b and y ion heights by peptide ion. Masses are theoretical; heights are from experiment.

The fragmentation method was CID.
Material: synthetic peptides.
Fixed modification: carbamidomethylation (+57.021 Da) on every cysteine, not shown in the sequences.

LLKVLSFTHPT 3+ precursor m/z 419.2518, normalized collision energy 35
217.118  22 y2
227.175  17 b2
228.116  3 y4 2+
284.215  8 b5 2+
301.650  17 y5 2+
327.731  10 b6 2+
345.166  10 y6 2+
354.177  3 y3
355.270  2 b3
401.708  11 y7 2+
454.339  4 b4
455.225  33 y4
515.290  100 y9 2+
520.319  24 b9 2+
567.423  11 b5
568.845  5 b10 2+
571.832  44 y10 2+
602.293  23 y5
654.455  10 b6
689.325  16 y6
802.409  2 y7
901.478  2 y8
902.571  2 b8

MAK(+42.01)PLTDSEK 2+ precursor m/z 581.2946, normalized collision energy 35
203.085  2 b2
363.187  3 y3
373.190  65 b3
478.214  2 y4
480.256  27 y8 2+
515.774  4 y9 2+
684.375  1 b6
692.346  1 y6
789.399  100 y7
799.402  2 b7
959.504  7 y8
1030.542  3 y9

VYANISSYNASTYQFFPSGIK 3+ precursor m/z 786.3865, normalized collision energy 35
260.197  1 y2
263.139  7 b2
334.176  5 b3
398.224  3 y7 2+
404.250  4 y4
448.219  6 b4
462.253  5 y8 2+
501.303  29 y5
543.785  20 y9 2+
561.303  24 b5
594.308  6 y10 2+
637.824  8 y11 2+
648.335  45 b6
673.343  11 y12 2+
730.364  14 y13 2+
735.367  6 b7
795.440  24 y7
811.896  10 y14 2+
898.928  76 y16 2+
923.499  20 y8
955.470  22 y17 2+
1012.473  35 b9
1048.010  100 y19 2+
1083.510  10 b10
1086.562  13 y9
1129.542  9 y20 2+
1170.543  6 b11
1187.609  4 y10
1271.590  4 b12
1274.642  7 y11
1345.679  9 y12
1434.654  1 b13
1459.722  1 y13
1562.712  1 b14

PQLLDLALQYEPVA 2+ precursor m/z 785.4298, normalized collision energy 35
286.176  31 y3
339.203  4 b3
415.219  11 y4
452.287  10 b4
567.314  10 b5
578.282  33 y5
680.398  49 b6
706.341  92 y6
751.435  50 b7
819.425  41 y7
864.519  100 b8
890.462  31 y8
992.578  49 b9
1003.546  9 y9
1118.573  12 y10
1155.641  30 b10
1231.657  3 y11
1284.683  72 b11

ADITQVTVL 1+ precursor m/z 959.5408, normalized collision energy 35
529.262  3 b5
628.330  14 b6
729.378  11 b7
828.446  100 b8

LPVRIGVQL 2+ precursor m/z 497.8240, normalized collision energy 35
211.144  5 b2
260.160  9 y2
310.213  3 b3
359.229  2 y3
368.247  4 b7 2+
392.756  1 y7 2+
416.250  2 y4
432.277  71 b8 2+
441.282  100 y8 2+
466.314  14 b4
529.334  7 y5
579.398  11 b5
636.419  7 b6
685.436  11 y6
735.488  42 b7
784.504  21 y7
863.546  10 b8
881.557  10 y8

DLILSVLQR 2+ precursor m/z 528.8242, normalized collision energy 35
175.119  8 y1
229.118  23 b2
303.178  25 y2
342.202  60 b3
358.227  1 y6 2+
414.769  15 y7 2+
416.262  38 y3
455.286  50 b4
471.311  7 y8 2+
515.330  23 y4
542.318  13 b5
602.362  100 y5
641.387  15 b6
715.446  73 y6
754.471  27 b7
828.530  12 y7
882.529  12 b8

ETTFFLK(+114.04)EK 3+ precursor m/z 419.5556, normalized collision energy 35
147.113  2 y1
231.098  2 b2
259.650  18 y3 2+
276.155  9 y2
316.192  64 y4 2+
389.727  100 y5 2+
463.261  31 y6 2+
479.214  1 b4
491.256  1 b7 2+
513.785  18 y7 2+
518.293  9 y3
626.282  3 b5
631.377  2 y4
778.446  1 y5

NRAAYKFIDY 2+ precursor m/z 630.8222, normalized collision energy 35
182.081  1 y1
271.151  6 b2
297.108  12 y2
342.188  5 b3
343.181  2 y5 2+
352.696  3 b6 2+
410.192  7 y3
413.226  17 b4
424.713  2 y6 2+
426.230  41 b7 2+
460.232  11 y7 2+
482.772  66 b8 2+
495.750  2 y8 2+
540.285  100 b9 2+
557.261  15 y4
573.801  12 y9 2+
576.289  42 b5
685.356  9 y5
704.384  55 b6
848.419  4 y6
851.452  31 b7
919.456  3 y7
964.536  16 b8
990.493  4 y8

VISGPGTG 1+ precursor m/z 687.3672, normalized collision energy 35
234.108  1 y3
331.161  43 y4
357.213  2 b4
388.183  41 y5
454.266  3 b5
475.215  100 y6
511.287  11 b6
588.299  4 y7
612.335  79 b7

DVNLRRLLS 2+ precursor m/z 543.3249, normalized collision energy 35
215.103  2 b2
329.146  2 b3
377.720  8 b6 2+
379.256  2 y6 2+
434.262  9 b7 2+
436.277  3 y7 2+
442.230  8 b4
485.811  100 y8 2+
488.319  4 y4
490.804  15 b8 2+
598.331  2 b5
644.420  2 y5

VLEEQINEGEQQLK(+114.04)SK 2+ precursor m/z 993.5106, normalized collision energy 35
342.202  3 b3
471.245  6 b4
476.283  25 y3
580.799  4 y9 2+
589.367  18 y4
599.304  16 b5
637.820  3 y10 2+
694.362  4 y11 2+
712.388  17 b6
717.425  17 y5
758.392  5 y12 2+
822.913  16 y13 2+
826.430  10 b7
845.484  22 y6
876.942  4 b14 2+
887.434  29 y14 2+
920.458  4 b15 2+
943.976  5 y15 2+
955.473  22 b8
974.527  10 y7
1012.495  2 b9
1031.548  72 y8
1141.537  9 b10
1160.591  30 y9
1269.596  5 b11
1274.634  100 y10
1387.718  36 y11
1397.654  8 b12
1510.738  14 b13
1515.776  8 y12
1644.819  3 y13
1752.876  20 b14
1773.861  1 y14
1839.908  1 b15

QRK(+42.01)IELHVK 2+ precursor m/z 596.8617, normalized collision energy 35
246.181  9 y2
248.666  1 y4 2+
284.682  1 b4 2+
285.167  4 b2
349.203  1 b5 2+
369.729  1 y6 2+
383.240  7 y3
405.745  1 b6 2+
454.782  4 y7 2+
455.272  2 b3
474.275  100 b7 2+
496.324  21 y4
523.809  57 b8 2+
532.832  24 y8 2+
568.357  9 b4
625.367  3 y5
697.399  28 b5
738.451  2 y6
810.483  17 b6
908.556  4 y7
947.542  18 b7
1046.611  8 b8
1064.657  2 y8